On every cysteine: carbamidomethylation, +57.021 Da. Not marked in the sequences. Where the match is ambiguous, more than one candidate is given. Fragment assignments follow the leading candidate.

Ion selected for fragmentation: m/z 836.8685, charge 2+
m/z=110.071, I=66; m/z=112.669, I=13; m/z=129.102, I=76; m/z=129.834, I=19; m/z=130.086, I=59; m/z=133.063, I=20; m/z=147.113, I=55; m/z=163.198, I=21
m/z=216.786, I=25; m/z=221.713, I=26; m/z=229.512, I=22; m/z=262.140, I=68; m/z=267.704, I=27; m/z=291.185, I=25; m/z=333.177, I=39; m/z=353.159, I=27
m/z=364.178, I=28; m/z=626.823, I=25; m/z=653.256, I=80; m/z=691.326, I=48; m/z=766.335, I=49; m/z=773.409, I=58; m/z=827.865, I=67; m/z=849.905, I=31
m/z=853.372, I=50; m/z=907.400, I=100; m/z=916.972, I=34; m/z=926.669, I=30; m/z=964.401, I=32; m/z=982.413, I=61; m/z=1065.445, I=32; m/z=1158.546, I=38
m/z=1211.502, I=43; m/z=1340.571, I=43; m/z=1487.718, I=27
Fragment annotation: 147.113 y(1), 262.140 y(2), 333.177 y(3), 691.326 y(6), 907.400 y(8), 653.256 b(6), 766.335 b(7), 853.372 b(8), 982.413 b(9), 1211.502 b(11), 1340.571 b(12), 129.102 y(1)-H2O, 130.086 y(1)-NH3, 964.401 b(9)-H2O, 1065.445 b(10)-H2O, 827.865 precursor-H2O^2, 110.071 immonium H
Assignment: [+26.0157]-EGSTDHLSETQEADK
Posterior probability: 70%
Not ruled out: other [30%]
Precursor neutral mass: 1671.722 Da

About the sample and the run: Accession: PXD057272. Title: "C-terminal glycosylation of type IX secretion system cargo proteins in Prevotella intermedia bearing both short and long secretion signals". The sample material stems from Prevotella intermedia ATCC 25611 = DSM 20706. Experimental condition: strain: ATCC 25611; medium: brain-heart infusion and tryptic soy broth with hemin, vitamin K and cysteine; time: 24 h growth. The protease here was trypsin. Tandem mass spectra were obtained on Orbitrap Fusion Lumos.